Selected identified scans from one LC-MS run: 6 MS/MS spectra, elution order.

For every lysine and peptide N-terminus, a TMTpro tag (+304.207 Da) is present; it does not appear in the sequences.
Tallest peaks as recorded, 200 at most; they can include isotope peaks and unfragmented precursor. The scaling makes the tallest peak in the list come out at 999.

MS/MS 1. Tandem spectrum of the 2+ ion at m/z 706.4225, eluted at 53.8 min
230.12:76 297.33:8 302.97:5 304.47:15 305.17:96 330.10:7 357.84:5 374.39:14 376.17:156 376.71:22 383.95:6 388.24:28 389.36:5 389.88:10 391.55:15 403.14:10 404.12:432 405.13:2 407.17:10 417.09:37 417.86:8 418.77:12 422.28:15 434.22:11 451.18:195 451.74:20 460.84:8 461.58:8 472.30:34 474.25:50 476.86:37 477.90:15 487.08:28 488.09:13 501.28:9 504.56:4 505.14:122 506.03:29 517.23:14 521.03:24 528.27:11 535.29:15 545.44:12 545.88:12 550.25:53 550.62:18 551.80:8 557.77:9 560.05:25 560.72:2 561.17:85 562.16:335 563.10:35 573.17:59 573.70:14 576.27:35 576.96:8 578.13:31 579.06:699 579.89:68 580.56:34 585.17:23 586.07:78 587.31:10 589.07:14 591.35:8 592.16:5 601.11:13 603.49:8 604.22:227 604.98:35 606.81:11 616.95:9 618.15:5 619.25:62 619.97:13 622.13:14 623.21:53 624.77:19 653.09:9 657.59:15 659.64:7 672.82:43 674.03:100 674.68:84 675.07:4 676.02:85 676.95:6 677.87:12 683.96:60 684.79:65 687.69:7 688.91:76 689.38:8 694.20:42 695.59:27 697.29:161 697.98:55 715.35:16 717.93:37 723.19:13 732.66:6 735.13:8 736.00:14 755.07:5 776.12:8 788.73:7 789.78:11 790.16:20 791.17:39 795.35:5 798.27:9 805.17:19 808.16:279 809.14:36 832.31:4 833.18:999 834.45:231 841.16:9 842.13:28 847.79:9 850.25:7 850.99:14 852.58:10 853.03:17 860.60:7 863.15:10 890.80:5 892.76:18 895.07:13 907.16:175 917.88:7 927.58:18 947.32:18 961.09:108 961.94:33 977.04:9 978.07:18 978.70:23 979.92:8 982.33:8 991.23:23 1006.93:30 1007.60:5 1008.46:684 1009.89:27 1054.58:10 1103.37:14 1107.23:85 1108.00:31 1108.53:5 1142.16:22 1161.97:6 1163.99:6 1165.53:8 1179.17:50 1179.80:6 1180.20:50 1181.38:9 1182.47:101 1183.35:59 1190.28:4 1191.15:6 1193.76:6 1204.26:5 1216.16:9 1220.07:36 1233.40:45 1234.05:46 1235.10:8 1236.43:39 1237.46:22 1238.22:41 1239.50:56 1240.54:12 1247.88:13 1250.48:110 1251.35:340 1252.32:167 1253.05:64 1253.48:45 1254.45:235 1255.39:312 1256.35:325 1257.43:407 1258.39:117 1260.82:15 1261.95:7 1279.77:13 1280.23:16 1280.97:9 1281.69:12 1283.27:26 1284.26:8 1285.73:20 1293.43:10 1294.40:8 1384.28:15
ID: VTVNDQK, almost certain
Precursor mass error: -1.6 ppm; Matched intensity: 47%; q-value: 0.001
Ions assigned: 376.17 a1, 404.12 b1, 405.13 b1 isotope, 451.18 y1, 487.08 b2-18, 505.14 b2, 506.03 b2 isotope, 561.17 y2-18, 562.16 y2-17, 563.10 y2-17 isotope, 576.27 a3, 579.06 y2, 579.89 y2 isotope, 586.07 b3-18, 604.22 b3, 694.20 y3, 697.29 p-18(2+), 790.16 y4-18, 791.17 y4-17, 808.16 y4, 809.14 y4 isotope, 833.18 b5, 907.16 y5, 961.09 b6, 961.94 b6 isotope, 991.23 y6-17, 1008.46 y6

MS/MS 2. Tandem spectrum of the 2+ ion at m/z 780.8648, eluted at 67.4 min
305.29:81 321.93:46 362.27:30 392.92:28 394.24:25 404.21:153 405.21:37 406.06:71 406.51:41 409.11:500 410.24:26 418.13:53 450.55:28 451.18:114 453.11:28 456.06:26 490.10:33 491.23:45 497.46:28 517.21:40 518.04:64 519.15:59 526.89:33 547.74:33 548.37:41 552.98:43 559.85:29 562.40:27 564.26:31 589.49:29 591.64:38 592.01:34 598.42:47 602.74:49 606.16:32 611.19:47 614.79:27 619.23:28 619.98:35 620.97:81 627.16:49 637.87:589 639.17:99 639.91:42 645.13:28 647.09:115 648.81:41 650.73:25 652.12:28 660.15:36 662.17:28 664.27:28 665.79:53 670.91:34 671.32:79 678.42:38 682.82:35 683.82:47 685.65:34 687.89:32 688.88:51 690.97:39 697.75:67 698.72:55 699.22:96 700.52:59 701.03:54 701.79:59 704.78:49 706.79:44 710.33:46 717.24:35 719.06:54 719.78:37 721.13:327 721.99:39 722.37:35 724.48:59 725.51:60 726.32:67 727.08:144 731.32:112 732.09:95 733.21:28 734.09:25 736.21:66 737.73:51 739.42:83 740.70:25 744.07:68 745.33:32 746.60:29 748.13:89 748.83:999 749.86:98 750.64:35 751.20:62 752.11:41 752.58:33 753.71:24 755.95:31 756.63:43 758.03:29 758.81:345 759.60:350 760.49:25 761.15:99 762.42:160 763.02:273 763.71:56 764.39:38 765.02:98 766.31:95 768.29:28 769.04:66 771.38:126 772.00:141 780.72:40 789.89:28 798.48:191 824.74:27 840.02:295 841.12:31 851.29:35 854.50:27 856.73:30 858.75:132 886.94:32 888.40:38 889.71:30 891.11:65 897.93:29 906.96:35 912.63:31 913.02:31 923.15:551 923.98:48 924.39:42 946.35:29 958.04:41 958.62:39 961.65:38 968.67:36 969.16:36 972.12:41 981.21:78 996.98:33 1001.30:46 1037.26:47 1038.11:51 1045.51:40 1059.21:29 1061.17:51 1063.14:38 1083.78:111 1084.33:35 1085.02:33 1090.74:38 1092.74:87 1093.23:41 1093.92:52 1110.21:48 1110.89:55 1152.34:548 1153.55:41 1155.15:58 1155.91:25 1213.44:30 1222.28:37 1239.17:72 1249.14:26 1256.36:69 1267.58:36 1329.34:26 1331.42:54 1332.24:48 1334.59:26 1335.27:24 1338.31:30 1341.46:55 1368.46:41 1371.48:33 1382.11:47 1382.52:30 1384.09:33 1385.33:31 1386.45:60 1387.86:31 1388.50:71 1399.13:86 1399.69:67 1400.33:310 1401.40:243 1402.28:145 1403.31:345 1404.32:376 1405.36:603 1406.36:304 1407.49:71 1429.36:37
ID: TWESDNDSFR, almost certain
Precursor mass error: -1.7 ppm; Matched intensity: 21%; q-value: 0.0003
Ions assigned: 321.93 y2, 406.06 b1, 409.11 y3, 410.24 y3 isotope, 592.01 b2, 620.97 y5-17, 637.87 y5, 721.13 b3, 721.99 b3 isotope, 771.38 p-18(2+), 840.02 y7, 841.12 y7 isotope, 923.15 b5, 923.98 b5 isotope, 969.16 y8, 1037.26 b6, 1152.34 b7, 1386.45 b9

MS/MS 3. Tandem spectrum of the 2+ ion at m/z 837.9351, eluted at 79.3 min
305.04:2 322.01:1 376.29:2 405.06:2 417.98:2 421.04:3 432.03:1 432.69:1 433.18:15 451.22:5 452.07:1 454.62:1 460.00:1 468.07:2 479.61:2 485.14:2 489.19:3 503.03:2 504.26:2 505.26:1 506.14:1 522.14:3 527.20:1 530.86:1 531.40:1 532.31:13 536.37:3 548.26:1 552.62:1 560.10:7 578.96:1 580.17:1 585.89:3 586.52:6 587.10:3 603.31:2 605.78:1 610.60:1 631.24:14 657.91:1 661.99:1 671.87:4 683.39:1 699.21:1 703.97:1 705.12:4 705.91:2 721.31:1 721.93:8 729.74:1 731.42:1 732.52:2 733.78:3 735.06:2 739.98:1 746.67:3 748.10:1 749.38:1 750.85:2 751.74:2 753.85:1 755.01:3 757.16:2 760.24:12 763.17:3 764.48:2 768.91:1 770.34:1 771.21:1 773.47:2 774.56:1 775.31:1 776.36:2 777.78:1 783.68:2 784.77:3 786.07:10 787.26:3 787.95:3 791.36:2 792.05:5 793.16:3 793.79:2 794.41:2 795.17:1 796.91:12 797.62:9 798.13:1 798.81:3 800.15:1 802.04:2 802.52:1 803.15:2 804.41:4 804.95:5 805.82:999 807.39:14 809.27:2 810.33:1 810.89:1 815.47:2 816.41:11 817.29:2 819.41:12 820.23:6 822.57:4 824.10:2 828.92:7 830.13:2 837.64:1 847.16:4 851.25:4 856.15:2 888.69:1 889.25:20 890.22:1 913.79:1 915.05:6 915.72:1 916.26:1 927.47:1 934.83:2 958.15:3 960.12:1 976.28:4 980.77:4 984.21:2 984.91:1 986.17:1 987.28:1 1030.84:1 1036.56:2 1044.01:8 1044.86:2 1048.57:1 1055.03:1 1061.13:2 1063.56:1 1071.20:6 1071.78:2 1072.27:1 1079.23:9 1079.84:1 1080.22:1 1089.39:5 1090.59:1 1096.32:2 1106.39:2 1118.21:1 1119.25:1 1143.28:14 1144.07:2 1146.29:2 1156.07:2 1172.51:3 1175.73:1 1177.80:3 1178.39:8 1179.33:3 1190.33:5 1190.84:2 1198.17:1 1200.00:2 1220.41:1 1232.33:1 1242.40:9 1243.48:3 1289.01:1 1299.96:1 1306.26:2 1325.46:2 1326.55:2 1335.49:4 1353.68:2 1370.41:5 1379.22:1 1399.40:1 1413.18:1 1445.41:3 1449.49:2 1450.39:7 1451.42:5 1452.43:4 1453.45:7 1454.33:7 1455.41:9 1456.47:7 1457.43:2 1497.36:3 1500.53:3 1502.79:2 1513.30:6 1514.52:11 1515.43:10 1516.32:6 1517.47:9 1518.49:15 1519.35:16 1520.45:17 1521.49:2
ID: QVVEESITYM(ox)R, highly likely
Precursor mass error: -3.7 ppm; Matched intensity: 1%; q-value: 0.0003
Ions assigned: 889.25 b5, 890.22 b5 isotope

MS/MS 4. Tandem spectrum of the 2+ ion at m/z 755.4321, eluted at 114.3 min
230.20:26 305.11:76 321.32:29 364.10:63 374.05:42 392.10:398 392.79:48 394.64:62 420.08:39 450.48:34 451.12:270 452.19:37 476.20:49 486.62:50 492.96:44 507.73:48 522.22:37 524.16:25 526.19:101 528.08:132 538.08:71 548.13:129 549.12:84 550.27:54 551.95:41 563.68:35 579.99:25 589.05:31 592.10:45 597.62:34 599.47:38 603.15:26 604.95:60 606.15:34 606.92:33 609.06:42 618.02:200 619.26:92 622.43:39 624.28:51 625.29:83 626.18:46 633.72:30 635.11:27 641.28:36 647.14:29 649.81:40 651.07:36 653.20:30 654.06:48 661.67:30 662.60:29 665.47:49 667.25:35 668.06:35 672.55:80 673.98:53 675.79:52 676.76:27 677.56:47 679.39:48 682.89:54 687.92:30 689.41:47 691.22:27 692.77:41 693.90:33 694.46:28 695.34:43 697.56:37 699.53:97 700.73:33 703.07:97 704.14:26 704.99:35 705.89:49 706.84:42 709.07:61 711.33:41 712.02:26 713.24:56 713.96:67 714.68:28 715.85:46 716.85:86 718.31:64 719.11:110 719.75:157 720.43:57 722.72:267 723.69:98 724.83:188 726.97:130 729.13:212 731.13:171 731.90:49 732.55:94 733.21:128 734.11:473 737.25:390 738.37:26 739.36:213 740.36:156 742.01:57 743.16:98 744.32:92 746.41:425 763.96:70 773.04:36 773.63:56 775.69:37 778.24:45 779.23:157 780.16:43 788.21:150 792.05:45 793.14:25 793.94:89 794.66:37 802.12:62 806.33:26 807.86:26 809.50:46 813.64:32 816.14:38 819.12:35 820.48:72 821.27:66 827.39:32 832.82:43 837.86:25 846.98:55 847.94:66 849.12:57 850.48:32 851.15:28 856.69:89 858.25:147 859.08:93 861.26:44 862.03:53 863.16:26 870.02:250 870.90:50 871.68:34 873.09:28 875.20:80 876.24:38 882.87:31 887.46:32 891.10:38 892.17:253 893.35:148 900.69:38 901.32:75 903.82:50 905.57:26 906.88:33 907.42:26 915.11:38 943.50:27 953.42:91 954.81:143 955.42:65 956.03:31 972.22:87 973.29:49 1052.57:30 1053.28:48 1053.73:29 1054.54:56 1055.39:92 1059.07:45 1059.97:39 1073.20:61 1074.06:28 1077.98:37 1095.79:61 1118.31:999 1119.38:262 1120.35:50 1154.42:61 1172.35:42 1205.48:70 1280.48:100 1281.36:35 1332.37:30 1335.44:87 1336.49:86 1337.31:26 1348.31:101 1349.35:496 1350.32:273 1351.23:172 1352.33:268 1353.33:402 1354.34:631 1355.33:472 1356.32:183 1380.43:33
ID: SPEIGLATVYR, almost certain
Precursor mass error: -1.8 ppm; Matched intensity: 23%; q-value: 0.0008
Ions assigned: 392.10 b1, 538.08 y4, 609.06 y5, 618.02 b3, 703.07 a4, 713.24 b4-18, 731.13 b4, 746.41 p-18(2+), 779.23 y7, 780.16 y7 isotope, 788.21 b5, 892.17 y8, 893.35 y8 isotope, 901.32 b6, 972.22 b7, 973.29 b7 isotope, 1055.39 b8-18, 1118.31 y10, 1119.38 y10 isotope, 1154.42 b9-18, 1172.35 b9, 1335.44 b10, 1336.49 b10 isotope

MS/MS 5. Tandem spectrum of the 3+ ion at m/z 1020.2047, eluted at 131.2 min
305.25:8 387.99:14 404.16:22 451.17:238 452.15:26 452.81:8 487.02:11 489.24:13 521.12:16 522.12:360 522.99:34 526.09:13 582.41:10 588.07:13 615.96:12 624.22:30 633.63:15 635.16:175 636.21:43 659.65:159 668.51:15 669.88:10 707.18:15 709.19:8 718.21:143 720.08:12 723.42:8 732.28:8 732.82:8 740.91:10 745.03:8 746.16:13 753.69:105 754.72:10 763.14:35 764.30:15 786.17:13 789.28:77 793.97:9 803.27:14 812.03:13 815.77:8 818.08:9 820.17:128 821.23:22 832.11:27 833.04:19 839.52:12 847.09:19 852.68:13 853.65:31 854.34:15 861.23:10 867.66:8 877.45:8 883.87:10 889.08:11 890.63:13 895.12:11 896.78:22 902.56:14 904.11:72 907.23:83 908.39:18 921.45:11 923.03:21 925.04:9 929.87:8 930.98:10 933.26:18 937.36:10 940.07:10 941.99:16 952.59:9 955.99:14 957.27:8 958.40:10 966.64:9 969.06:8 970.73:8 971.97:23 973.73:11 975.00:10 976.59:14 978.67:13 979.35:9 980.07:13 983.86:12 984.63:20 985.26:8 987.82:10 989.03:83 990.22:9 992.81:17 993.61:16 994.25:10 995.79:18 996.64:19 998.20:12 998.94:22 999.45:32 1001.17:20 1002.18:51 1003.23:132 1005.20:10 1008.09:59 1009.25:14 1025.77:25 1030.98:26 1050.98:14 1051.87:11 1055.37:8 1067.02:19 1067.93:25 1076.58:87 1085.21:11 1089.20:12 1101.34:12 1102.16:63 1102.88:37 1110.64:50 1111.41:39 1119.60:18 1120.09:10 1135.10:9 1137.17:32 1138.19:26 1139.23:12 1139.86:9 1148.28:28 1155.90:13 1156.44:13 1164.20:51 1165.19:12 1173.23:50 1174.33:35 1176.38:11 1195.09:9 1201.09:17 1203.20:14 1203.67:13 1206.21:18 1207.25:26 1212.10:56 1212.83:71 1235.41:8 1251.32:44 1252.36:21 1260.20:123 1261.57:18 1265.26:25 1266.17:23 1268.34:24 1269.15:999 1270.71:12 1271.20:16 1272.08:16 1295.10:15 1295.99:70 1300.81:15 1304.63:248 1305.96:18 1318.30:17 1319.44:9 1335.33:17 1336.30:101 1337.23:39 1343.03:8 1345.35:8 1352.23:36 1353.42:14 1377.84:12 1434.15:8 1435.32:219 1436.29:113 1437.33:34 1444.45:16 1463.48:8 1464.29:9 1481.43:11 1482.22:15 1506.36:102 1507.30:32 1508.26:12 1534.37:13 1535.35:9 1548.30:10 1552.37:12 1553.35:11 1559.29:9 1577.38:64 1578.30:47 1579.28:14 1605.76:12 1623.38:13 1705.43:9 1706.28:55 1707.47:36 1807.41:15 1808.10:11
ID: VSDTSEQLTAVAAETNETSGQIAK, almost certain
Precursor mass error: -1.3 ppm; Matched intensity: 56%; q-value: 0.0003
Ions assigned: 404.16 b1, 451.17 y1, 452.15 y1 isotope, 522.12 y2, 522.99 y2 isotope, 635.16 y3, 636.21 y3 isotope, 718.21 b11(2+), 753.69 b12(2+), 763.14 y4, 764.30 y4 isotope, 789.28 b13(2+), 820.17 y5, 821.23 y5 isotope, 904.11 b15(2+), 907.23 y6, 908.39 y6 isotope, 923.03 b6, 1025.77 b17(2+), 1076.58 b18(2+), 1137.17 y8, 1138.19 y8 isotope, 1148.28 b20(2+), 1164.20 b8, 1165.19 b8 isotope, 1251.32 y9, 1252.36 y9 isotope, 1265.26 b9, 1266.17 b9 isotope, 1269.15 b22(2+), 1304.63 b23(2+), 1336.30 b10, 1337.23 b10 isotope, 1435.32 b11, 1436.29 b11 isotope, 1506.36 b12, 1507.30 b12 isotope, 1577.38 b13, 1578.30 b13 isotope

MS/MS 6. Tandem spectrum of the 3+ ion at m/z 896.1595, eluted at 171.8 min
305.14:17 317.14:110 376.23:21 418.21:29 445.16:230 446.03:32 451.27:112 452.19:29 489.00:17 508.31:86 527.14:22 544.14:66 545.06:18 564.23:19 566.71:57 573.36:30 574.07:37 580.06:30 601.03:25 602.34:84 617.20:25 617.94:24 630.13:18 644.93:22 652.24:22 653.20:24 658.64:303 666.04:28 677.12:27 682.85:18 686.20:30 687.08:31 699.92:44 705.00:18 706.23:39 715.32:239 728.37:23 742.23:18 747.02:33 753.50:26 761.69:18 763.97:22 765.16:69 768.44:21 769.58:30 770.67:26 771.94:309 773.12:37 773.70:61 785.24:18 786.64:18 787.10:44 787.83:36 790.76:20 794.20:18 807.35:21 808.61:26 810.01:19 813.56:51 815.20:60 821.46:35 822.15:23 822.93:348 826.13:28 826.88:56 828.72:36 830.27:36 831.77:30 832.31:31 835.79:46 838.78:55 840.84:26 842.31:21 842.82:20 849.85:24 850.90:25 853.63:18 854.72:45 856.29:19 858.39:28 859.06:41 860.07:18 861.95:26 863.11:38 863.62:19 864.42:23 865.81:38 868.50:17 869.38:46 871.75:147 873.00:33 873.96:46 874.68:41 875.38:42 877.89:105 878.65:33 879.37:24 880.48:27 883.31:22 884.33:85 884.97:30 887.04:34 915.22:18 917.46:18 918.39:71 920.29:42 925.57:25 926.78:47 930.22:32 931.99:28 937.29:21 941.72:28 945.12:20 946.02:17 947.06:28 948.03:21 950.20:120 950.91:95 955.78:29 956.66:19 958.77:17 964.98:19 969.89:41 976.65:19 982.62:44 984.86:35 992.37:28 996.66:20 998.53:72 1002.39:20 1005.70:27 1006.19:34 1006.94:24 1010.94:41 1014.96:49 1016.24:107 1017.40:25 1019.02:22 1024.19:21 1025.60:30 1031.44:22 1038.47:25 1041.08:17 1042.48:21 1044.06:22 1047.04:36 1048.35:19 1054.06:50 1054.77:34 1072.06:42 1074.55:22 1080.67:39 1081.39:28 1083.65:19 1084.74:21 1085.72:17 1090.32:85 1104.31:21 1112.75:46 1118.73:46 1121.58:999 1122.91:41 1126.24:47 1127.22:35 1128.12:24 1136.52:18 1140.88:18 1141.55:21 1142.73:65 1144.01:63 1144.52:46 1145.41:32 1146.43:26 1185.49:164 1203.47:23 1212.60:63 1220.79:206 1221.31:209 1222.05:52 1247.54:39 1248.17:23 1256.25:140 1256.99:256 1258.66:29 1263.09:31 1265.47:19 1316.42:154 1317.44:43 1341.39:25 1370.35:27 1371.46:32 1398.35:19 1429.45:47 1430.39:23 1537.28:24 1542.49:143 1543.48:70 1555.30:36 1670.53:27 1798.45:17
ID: GVLLQDTDGILIQQTENVQAAR, almost certain
Precursor mass error: -2.1 ppm; Matched intensity: 35%; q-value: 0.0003
Ions assigned: 317.14 y3, 445.16 y4, 446.03 y4 isotope, 544.14 y5, 545.06 y5 isotope, 602.34 b9(2+), 658.64 b10(2+) or y6, 715.32 b11(2+), 771.94 b12(2+), 950.20 b15(2+), 1016.24 y9, 1017.40 y9 isotope, 1031.44 b7, 1121.58 b18(2+), 1144.52 y10, 1145.41 y10 isotope, 1185.49 b19(2+) or b9-18, 1203.47 b9, 1221.31 b20(2+), 1256.99 b21(2+), 1316.42 b10, 1317.44 b10 isotope

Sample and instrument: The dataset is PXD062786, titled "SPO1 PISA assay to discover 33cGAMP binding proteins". Sample species: Bacillus phage SPO1. Infected lysate plus ligand (200 µM) heated 48–58 °C; soluble fraction reduced, alkylated, precipitated, trypsin/LysC digested, TMTpro 16-plex labelled, pooled, high-pH fractionated (6); Orbitrap Eclipse with FAIMS, 180-min nanoLC, SPS-MS3 quantification. Conditions of this sample: material: phage-infected cell lysate; extract: soluble protein after heat treatment (PISA); multiplexed conditions: buffer control, 3′3′-cGAMP 200 µM, 3′3′-cGG 200 µM; heat gradient 48–58 °C. Proteins were cut into peptides with trypsin. Mass spectrometer Orbitrap Eclipse, fragmentation CID. Fragment masses are of low resolution, good to about 0.5 m/z.